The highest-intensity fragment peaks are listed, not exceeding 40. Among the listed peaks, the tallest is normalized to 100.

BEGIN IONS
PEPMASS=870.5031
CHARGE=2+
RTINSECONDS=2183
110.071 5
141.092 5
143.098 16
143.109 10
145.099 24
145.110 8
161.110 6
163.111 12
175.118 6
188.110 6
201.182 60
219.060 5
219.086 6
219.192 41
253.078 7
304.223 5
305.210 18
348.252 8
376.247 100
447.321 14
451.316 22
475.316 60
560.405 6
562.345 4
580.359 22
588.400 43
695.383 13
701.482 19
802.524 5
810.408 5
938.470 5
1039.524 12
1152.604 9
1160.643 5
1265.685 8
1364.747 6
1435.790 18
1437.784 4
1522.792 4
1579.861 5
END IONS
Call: [iTRAQ8plex]-AVLLTQDDEK[iTRAQ8plex]
Assignment confidence: secure, 99%
PTMs: an iTRAQ 8-plex tag on the N-terminus and an iTRAQ 8-plex tag on K10
Monoisotopic mass: 1738.9926 Da
Precursor error: -0.6 ppm
Source protein: VWFA domain-containing protein (C7M84_014810, A0A3R7LXG5)
Species: Penaeus vannamei
Neutral mass: 1738.992 Da
Order not shown by the fragments: none
Matched peaks: b1+ = 376.247, b2+ = 475.316, b3+ = 588.400, y2+ = 580.359, y1+ = 451.316, b4+ = 701.482, whole tag = 305.210, a2+ = 447.321, y3+ = 695.383, y6+ = 1039.524, y7+ = 1152.604, y8+ = 1265.685, a1+ = 348.252, y9+ = 1364.747, a3+ = 560.405, y5+ = 938.470, b5+ = 802.524, b8+ = 1160.643, y4+ = 810.408, y2-H2O+ = 562.345

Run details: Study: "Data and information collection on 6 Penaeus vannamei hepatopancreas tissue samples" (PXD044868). The biological material was derived from Penaeus vannamei. Experimental condition: material: hepatopancreas; treatment: white spot syndrome virus infection; time: 12 h post infection. Cleaved with trypsin. The mass spectrometer used for acquisition was Q Exactive HF.